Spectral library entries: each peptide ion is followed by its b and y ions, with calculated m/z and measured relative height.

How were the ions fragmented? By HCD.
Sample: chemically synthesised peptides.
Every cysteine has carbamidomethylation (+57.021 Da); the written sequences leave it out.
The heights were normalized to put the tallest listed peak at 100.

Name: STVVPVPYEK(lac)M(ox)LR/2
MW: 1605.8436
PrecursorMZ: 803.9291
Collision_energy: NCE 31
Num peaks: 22
175.119 22 y1
189.087 25 b2
288.155 100 b3
288.203 3 y2
387.224 23 b4
435.238 3 y3
464.234 6 y6++
484.277 8 b5
512.760 78 y7++
562.294 5 y8++
583.345 7 b6
610.821 7 y9++
635.354 3 y4
660.331 2 b11++
660.355 4 y10++
760.413 1 y12++
764.397 6 y5
927.460 10 y6
1024.513 67 y7
1123.582 5 y8
1220.634 97 y9
1319.703 6 y10

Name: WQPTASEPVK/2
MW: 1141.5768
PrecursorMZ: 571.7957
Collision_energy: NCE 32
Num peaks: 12
147.113 8 y1
246.181 2 y2
315.145 13 b2
343.234 15 y3
414.727 14 y8++
472.277 1 y4
478.756 1 y9++
559.309 5 y5
584.283 1 b5
630.346 5 y6
731.393 3 y7
828.446 100 y8

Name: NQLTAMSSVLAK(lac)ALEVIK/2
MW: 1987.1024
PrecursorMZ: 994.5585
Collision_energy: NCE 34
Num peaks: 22
147.113 12 y1
243.109 100 b2
260.197 12 y2
356.193 50 b3
359.265 9 y3
457.241 13 b4
488.308 15 y4
528.278 6 b5
601.392 14 y5
659.318 5 b6
672.429 24 y6
872.545 17 y7
943.582 20 y8
1056.666 19 y9
1116.572 4 b11
1155.735 11 y10
1242.767 16 y11
1329.799 34 y12
1460.839 20 y13
1531.876 20 y14
1632.924 18 y15
1746.008 7 y16

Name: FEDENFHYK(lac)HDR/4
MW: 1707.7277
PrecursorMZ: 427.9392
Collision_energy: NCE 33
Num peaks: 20
175.119 68 y1
214.106 8 y3++
277.118 8 b2
290.146 29 y2
309.819 8 y6+++
314.164 6 y4++
358.842 2 y7+++
392.145 2 b3
395.696 20 y5++
427.205 60 y3
464.225 76 y6++
537.759 27 y7++
594.781 18 y8++
627.321 53 y4
641.772 8 b9++
659.302 8 y9++
716.816 6 y10++
790.384 100 y5
927.443 32 y6
1074.512 3 y7

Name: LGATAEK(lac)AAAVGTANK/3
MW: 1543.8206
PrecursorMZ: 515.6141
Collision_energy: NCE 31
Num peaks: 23
131.081 9 y2++
147.113 60 y1
171.113 35 b2
242.150 20 b3
261.156 36 y2
330.687 10 y7++
332.193 18 y3
366.206 6 y8++
372.200 42 b7++
407.719 2 b8++
443.237 14 b9++
490.262 100 y5
501.783 4 y10++
543.277 25 b6
589.330 47 y6
660.367 60 y7
731.405 32 y8
743.393 19 b7
802.442 43 y9
814.430 19 b8
885.468 18 b9
956.505 18 b10
1002.558 4 y10

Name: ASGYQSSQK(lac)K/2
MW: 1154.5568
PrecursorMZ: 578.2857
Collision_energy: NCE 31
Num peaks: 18
147.113 40 y1
159.076 33 b2
216.098 19 b3
347.229 37 y2
379.161 15 b4
389.209 7 y6++
470.740 8 y7++
475.287 15 y3
505.233 4 b9++
507.220 4 b5
542.767 5 y9++
562.320 49 y4
594.252 2 b6
649.352 100 y5
777.410 65 y6
940.473 16 y7
997.495 35 y8
1084.527 6 y9

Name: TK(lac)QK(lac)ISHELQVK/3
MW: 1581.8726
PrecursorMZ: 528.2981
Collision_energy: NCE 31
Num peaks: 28
147.113 100 y1
244.166 94 y4++
246.181 16 y2
302.171 54 b2
315.676 1 b4++
374.240 13 y3
377.216 10 y6++
415.735 3 b6++
420.732 5 y7++
430.230 4 b3
477.274 13 y8++
484.264 10 b7++
487.324 6 y4
548.785 12 b8++
577.332 33 y9++
605.327 9 b9++
616.366 19 y5
630.346 13 b4
641.362 31 y10++
741.420 25 y11++
743.430 5 b5
753.425 10 y6
830.462 2 b6
840.457 15 y7
953.541 16 y8
1153.658 1 y9
1209.647 4 b9
1337.706 1 b10

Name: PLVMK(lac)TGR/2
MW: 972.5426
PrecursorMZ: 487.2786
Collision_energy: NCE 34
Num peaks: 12
175.119 21 y1
211.144 43 b2
232.140 6 y2
310.213 9 b3
332.676 3 y5++
333.188 7 y3
382.210 1 y6++
441.253 1 b4
533.304 15 y4
664.345 57 y5
763.413 100 y6
876.497 50 y7

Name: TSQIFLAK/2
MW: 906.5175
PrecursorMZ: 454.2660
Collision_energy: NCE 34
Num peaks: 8
147.113 100 y1
189.087 65 b2
218.150 77 y2
331.234 46 y3
478.302 62 y4
591.386 51 y5
719.445 34 y6
806.477 23 y7

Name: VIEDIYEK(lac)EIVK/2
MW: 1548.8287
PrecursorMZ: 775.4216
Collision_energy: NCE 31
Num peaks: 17
147.113 72 y1
213.160 100 b2
246.181 17 y2
342.202 77 b3
359.265 12 y3
409.237 37 y6++
457.229 59 b4
488.308 22 y4
570.313 3 b5
688.424 70 y5
733.377 11 b6
817.467 15 y6
980.530 56 y7
1093.614 20 y8
1191.578 5 b9
1208.641 18 y9
1337.683 2 y10

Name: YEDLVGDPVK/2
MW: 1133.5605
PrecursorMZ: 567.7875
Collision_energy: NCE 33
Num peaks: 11
147.113 100 y1
246.181 24 y2
258.145 16 y5++
293.113 36 b2
343.234 57 y3
408.140 41 b3
515.282 36 y5
614.351 29 y6
727.435 17 y7
842.462 55 y8
971.504 23 y9

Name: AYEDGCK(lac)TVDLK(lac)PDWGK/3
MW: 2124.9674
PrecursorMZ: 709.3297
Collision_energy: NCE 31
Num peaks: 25
147.113 13 y1
204.134 12 y2
235.108 35 b2
253.124 1 y4++
301.650 9 y5++
364.150 4 b3
390.214 33 y3
401.708 6 y6++
479.177 5 b4
505.241 10 y4
515.764 2 y8++
536.199 3 b5
602.293 100 y5
662.790 1 b11++
762.848 3 b12++
802.409 15 y6
811.374 1 b13++
868.888 1 b14++
915.493 7 y7
1027.972 5 y16++
1030.520 18 y8
1129.589 9 y9
1211.489 1 b10
1230.636 2 y10
1430.753 1 y11